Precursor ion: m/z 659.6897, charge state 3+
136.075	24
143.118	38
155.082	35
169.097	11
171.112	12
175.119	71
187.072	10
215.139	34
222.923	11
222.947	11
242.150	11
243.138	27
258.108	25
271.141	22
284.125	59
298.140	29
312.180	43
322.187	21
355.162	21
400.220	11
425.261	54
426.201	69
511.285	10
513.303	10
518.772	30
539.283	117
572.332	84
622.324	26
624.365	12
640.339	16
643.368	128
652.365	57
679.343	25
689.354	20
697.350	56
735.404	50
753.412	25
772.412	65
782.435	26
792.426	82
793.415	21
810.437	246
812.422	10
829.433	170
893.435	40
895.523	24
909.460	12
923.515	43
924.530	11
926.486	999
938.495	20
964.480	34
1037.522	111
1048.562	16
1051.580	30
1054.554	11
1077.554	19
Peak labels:
ion	m/z
y1 +R	175.119
y2 +H	312.180
y3 +I	425.261
y4 +F	572.332
y5 +A	643.368
y5++	322.187
y6 +E	772.412
y7 +G	829.433
y8 +P	926.486
y9 +Q	1054.554
b5	539.283
b6 +I	652.365
b7 +T	753.412
b8 +G	810.437
b9 +L	923.515
b10 +Q	1051.580
y8-NH3	909.460
y9-NH3	1037.522
y9-H2O++	518.772
b7-H2O	735.404
b8-H2O	792.426
b8-NH3	793.415
a5	511.285
a9	895.523
int(GL-CO)	143.118
int(PG)	155.082
int(PA)	169.097
int(GL)	171.112
int(GE)	187.072
int(IT)	215.139
int(QI)	242.150
int(EQ)	258.108
int(PGE)	284.125
int(PAE)	298.140
int(PGEA)	355.162
int(QITG)	400.220
int(PAEQ)	426.201
Rank 1: IPAEQITGLQPGEAFIHR, 99%
Modified residues: none; Molecular formula: C89H141N25O26; Matched intensity: 87%; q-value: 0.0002; Stretches of unproven order: I1-Q5

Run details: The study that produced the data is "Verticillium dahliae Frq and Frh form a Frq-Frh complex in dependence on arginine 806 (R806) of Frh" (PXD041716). The origin of the sample is Verticillium dahliae JR2. Experimental condition: strain: JR2; material: mycelium; medium: simulated xylem medium; time: 2 days; extract: GFP pull-down eluate. Protease used: trypsin. Spectra from Q Exactive HF. Fragment m/z values are singly charged equivalents where a charge could be assigned, and as recorded otherwise.